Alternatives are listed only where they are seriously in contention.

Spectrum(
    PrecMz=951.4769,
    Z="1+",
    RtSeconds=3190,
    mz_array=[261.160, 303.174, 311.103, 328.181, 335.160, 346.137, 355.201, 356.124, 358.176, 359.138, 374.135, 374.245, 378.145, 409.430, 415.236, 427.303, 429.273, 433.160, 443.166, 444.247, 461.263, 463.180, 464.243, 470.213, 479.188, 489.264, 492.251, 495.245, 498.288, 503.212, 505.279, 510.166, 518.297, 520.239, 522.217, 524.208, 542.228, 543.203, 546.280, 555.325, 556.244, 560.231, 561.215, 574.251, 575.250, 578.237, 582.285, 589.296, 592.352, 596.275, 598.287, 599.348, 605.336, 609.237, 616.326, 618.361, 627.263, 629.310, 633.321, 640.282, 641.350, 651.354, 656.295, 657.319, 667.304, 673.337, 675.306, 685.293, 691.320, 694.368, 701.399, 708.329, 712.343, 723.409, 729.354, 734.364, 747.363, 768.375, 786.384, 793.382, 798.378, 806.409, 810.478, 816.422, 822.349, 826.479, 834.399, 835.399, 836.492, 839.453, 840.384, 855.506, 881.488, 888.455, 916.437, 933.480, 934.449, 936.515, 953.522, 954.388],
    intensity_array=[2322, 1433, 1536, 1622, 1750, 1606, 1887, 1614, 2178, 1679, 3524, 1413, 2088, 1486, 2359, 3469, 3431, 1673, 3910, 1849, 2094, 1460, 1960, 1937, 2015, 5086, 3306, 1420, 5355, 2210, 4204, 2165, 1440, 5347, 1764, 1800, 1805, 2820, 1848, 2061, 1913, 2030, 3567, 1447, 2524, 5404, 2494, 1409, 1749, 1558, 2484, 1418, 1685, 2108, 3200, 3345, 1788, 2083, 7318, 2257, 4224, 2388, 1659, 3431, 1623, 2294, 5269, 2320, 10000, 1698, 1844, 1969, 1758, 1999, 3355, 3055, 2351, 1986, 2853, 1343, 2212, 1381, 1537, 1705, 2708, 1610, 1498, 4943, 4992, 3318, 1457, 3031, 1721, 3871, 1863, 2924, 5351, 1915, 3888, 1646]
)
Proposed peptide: FLLDGSNSV 99%
Modified residues: none
Elemental formula: C42H66N10O15
Calculated monoisotopic mass: 950.4709 Da
Mass error: -1.4 ppm
Share of listed intensity explained: 25%
Bonds covered: 7 of 8
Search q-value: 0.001
Organism: Homo sapiens
Observed mass: 950.470 Da
Peak assignments:
b2: 261.160
int GSNS: 346.137
int DGSN: 374.135
b3: 374.245
b4: 489.264
a5: 518.297
b5: 546.280
y6-H2O: 560.231
y6-NH3: 561.215
y6: 578.237
b6: 633.321
y7: 691.320
b7-H2O: 729.354
b7: 747.363
y8-H2O: 786.384
a8: 806.409
b8: 834.399
precursor-H2O: 933.480
precursor-NH3: 934.449

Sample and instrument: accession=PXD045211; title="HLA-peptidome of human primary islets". Taxon: Homo sapiens. The sample: material: pancreatic islets; clinical group: non-diabetic donor; treatment: none (untreated); extract: HLA class I-bound peptides (W6/32 immunoprecipitation). No protease was added before measurement. The instrument was timsTOF SCP.